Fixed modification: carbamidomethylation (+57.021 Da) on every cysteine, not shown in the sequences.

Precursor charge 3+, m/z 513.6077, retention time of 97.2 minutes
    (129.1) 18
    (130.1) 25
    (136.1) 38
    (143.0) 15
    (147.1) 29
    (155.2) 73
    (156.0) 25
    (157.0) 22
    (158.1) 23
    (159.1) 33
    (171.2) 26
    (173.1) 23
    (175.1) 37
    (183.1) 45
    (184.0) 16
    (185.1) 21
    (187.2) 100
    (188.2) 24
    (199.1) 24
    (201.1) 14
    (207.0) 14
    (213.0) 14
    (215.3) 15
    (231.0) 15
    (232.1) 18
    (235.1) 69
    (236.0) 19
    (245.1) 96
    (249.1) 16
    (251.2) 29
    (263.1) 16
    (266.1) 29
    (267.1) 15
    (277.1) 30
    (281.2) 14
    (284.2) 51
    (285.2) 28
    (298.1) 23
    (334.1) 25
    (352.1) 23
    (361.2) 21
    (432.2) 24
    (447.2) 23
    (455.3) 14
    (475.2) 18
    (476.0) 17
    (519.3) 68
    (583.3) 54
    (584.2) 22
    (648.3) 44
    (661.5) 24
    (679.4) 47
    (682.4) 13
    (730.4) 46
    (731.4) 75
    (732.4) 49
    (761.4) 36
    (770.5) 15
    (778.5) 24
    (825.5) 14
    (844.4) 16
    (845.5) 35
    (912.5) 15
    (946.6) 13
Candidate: LHTLVDVLESAEGR
Reliability: almost certain
Modified residues: none | Theoretical neutral mass: 1537.8100 Da | Explained intensity: 19% | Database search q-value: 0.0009 | From protein: 4-hydroxy-tetrahydrodipicolinate synthase (AB1Y20_006265, A0AB34J250) | Organism: Prymnesium parvum
Peak labels: 175.1 y1 | 232.1 y2 | 361.2 y3 | 432.2 y4 | 519.3 y5 | 648.3 y6 | 761.4 y7 | 251.2 b2 | 679.4 b6 | 778.5 b7 | 158.1 y1-NH3

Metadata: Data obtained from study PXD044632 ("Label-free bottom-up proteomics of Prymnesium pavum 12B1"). The analysed material came from Prymnesium parvum. Sample conditions: strain: 12B1; material: lyophilized cell pellet; extract: tryptic peptides (urea/SDS lysate). Digestion enzyme: trypsin. MS instrument: Orbitrap Fusion | fragmentation: HCD. Fragment m/z values are accurate only to about 0.5.